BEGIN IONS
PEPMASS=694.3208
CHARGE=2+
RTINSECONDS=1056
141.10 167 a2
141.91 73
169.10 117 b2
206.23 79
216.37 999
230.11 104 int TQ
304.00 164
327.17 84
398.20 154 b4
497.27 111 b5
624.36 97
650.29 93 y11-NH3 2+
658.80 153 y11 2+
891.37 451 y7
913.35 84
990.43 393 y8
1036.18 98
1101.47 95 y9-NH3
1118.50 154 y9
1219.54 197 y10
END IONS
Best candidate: APTQVDNEEEQK
Probability: 90%
Share of listed intensity explained: 57%; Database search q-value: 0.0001; Protein match: Insulin receptor a isoform X1 (insra, A0AC58GDS8); Protein positions: 704-715; Protein's organism: Danio rerio; Observed mass: 1386.627 Da

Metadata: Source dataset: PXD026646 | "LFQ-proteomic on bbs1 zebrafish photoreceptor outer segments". Sample species: Danio rerio. Sample details: material: photoreceptor outer segments (retina); genotype: bbs1 knockout; time: adult, 5 months; extract: sucrose gradient enriched outer segments. Digest: trypsin. Fragmentation by HCD; spectra measured on Q Exactive HF.